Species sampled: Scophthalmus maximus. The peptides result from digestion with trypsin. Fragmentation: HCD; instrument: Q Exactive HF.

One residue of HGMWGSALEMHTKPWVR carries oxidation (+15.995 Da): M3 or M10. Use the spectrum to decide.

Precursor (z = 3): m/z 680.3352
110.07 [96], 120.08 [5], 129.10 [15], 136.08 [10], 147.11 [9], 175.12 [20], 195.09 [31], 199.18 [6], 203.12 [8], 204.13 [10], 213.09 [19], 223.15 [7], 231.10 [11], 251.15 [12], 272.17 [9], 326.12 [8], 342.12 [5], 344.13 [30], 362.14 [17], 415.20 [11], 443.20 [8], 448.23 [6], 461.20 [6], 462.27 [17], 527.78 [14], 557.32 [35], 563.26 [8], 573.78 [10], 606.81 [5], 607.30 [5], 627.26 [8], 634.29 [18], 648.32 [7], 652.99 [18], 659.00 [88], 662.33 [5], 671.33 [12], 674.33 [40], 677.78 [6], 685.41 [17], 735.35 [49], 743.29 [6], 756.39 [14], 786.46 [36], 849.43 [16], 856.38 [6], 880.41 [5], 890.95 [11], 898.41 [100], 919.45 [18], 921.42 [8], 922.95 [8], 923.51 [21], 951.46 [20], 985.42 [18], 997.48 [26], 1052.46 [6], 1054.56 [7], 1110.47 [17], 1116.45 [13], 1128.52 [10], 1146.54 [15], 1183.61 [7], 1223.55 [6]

Site assignment: M3 (HGM[+15.9949]WGSALEMHTKPWVR). ion(s): y8^2 at 527.78, y14^2 at 849.43 and b9 at 985.42 | fits: M3 | does not fit: M10.

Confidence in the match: 90%
Labelled peaks: 110.07 [Imm-H]; 175.12 [y1]; 195.09 [b2]; 342.12 [b3]; 462.27 [y7^2]; 527.78 [y8^2]; 557.32 [y4]; 627.26 [b11^2]; 659.00 [precursor-CH4SO^3]; 674.33 [precursor-H2O^3]; 677.78 [b12^2]; 685.41 [y5]; 743.29 [b7]; 756.39 [y13^2]; 786.46 [y6]; 849.43 [y14^2]; 856.38 [b8]; 890.95 [y15-CH4SO^2]; 921.42 [b9-CH4SO]; 922.95 [y15^2]; 923.51 [y7]; 951.46 [y16^2]; 985.42 [b9]; 1052.46 [b10-CH4SO]; 1054.56 [y8]; 1116.45 [b10]; 1183.61 [y9]